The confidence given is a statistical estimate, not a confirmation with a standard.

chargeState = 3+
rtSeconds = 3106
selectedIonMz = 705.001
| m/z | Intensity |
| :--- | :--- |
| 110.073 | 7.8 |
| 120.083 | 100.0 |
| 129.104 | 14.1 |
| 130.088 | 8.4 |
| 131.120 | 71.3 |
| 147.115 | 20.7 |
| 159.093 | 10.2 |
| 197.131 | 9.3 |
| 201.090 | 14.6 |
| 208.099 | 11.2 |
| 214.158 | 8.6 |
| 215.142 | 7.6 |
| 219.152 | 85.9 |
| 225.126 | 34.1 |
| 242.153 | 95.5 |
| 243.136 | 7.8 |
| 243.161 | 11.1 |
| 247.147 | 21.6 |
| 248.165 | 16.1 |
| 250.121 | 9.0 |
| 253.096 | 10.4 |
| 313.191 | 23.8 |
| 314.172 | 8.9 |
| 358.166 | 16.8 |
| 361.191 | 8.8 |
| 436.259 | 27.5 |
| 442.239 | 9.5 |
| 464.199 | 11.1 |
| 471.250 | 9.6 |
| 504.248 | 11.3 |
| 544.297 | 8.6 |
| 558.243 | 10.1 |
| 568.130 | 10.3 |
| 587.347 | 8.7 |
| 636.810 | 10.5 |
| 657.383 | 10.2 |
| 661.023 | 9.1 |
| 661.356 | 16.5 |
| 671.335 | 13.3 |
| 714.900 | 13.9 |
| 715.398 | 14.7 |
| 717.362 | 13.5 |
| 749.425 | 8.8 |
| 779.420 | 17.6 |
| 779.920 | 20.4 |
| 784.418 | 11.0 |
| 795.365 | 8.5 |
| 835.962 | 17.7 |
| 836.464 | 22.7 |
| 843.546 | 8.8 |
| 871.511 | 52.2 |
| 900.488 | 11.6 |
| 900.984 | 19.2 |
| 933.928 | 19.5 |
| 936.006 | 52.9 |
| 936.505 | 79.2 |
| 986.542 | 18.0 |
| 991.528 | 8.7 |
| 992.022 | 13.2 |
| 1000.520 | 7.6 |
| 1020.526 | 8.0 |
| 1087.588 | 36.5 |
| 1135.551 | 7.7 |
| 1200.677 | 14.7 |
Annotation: 110.073 (H immonium) | 120.083 (F immonium) | 129.104 (y1-H2O) | 130.088 (y1-NH3) | 147.115 (y1) | 159.093 (W immonium) | 219.152 (a2) | 247.147 (b2) | 313.191 (internal VNV) | 361.191 (b3) | 464.199 (internal NYW) | 504.248 (y4) | 636.810 (y11++) | 717.362 (y6) | 795.365 (y13++) | 933.928 (y15++) | 1020.526 (y9) | 1135.551 (y10)
Proposed peptides:
1) FVNYWMHN[Deamidated]GFVNVNNEK (98%)
Chemical formula: C97H133N25O27S
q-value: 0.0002
Order taken from the database: F1-V2, W5-M6, G9-V11, N12-V13, N14-E16

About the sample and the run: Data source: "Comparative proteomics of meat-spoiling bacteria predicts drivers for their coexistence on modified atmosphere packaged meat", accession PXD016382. Sample conditions: material: bacterial cells; medium: meat simulation medium; time: exponential growth phase. Proteins were subjected to digestion with trypsin. Fragmentation by HCD; spectra measured on Q Exactive HF-X.